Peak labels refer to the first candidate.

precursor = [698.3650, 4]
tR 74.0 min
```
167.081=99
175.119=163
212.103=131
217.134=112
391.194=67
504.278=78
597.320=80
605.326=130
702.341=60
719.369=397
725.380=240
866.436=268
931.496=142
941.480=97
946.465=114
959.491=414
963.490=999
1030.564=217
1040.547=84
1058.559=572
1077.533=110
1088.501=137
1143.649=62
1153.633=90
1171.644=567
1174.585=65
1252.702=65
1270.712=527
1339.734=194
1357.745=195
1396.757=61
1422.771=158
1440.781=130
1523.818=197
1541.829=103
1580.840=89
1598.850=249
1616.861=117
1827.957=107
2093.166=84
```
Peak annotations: 175.119 [y1] | 212.103 [int. PN] | 391.194 [y3] | 504.278 [y4] | 597.320 [b2] | 605.326 [y5] | 702.341 [y6-NH3] | 719.369 [y6] | 725.380 [b3] | 866.436 [y7] | 931.496 [a5] | 941.480 [b5-H2O] | 946.465 [y8-NH3] | 959.491 [b5] | 963.490 [y8] | 1030.564 [a6] | 1040.547 [b6-H2O] | 1058.559 [b6] | 1077.533 [y9] | 1143.649 [a7] | 1153.633 [b7-H2O] | 1171.644 [b7] | 1174.585 [y10] | 1252.702 [b8-H2O] | 1270.712 [b8] | 1339.734 [b9-H2O] | 1357.745 [b9] | 1440.781 [b10-H2O] | 1541.829 [b11-H2O] | 1598.850 [b12-H2O] | 1616.861 [b12] | 1827.957 [b14]
Sequence: [TMTpro]-EYQPHVIVSTTGPNPFNTLTDR [0.99]
PTMs: a TMTpro tag on the N-terminus; Chemical formula: C118[13C]7H193N31[15N]2O39; Calculated monoisotopic mass: 2789.4309 Da; Precursor error: -0.0 ppm; Share of listed intensity explained: 88%; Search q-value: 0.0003; Residues whose order the peaks leave open: E1-Y2, P4-H5, T10-G12, T20-D21

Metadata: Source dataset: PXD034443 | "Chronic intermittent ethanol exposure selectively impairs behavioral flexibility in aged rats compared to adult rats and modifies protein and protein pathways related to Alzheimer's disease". Sample: Rattus norvegicus. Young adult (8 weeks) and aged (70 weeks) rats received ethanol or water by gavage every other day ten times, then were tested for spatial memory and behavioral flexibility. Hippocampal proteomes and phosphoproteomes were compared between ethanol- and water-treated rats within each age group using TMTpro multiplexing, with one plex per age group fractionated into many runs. Recorded for this sample: material: hippocampus; time: young adult (8 weeks old at start); tmt mix: ethanol gavage and water gavage rats; fraction: 4. Digestion protease: trypsin. MS/MS acquired on Q Exactive HF.